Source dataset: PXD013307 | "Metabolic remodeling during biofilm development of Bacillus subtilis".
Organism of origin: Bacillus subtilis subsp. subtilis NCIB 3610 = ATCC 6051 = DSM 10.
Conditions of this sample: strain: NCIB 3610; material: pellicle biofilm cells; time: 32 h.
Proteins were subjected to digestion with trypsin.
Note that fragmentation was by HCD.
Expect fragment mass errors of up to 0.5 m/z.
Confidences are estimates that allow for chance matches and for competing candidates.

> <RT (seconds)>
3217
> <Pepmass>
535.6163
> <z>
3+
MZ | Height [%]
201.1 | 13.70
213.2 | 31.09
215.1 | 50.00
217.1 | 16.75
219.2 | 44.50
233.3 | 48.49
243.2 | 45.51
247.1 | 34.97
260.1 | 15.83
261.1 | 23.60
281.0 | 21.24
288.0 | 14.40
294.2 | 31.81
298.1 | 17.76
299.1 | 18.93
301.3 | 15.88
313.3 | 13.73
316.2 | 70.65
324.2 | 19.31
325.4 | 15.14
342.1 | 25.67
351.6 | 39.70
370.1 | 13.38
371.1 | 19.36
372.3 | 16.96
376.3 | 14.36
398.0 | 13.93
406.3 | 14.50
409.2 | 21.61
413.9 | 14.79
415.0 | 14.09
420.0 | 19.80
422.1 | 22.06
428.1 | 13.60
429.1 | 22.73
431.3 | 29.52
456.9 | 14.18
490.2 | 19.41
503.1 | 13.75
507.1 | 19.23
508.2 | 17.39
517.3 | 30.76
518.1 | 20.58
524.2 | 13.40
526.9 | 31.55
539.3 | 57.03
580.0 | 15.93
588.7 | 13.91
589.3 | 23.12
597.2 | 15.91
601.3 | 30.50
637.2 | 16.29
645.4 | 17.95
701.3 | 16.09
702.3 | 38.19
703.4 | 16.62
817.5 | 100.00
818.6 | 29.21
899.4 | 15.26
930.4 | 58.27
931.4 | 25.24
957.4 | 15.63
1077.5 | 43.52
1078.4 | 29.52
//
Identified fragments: 294.2: y2 +FK | 431.3: y3 +H | 601.3: y5 +GL | 301.3: y5 2+ | 702.3: y6 +T | 351.6: y6 2+ | 817.5: y7 +D | 409.2: y7 2+ | 930.4: y8 +L | 1077.5: y9 +F | 539.3: y9 2+ | 589.3: y10 2+ +V | 645.4: y11 2+ +I | 316.2: b3 +DAE | 429.1: b4 +I | 298.1: b3-H2O | 288.0: a3 | 703.4: y6 13C | 818.6: y7 13C | 931.4: y8 13C | 1078.4: y9 13C
Leading candidate: DAEIVFLDTGLHFK - high, 99%
Modifications: none | Molecular formula: C75H113N17O22 | Calculated mass: 1603.8246 Da | Mass error: +1.5 ppm | Backbone bonds with an ion: 9 of 13 | Protein match: Adenosine 5'-phosphosulfate reductase 1 (cysH, P94498) | Position in protein: 61-74 | Residues whose order the peaks leave open: D1-E3, G10-L11, F13-K14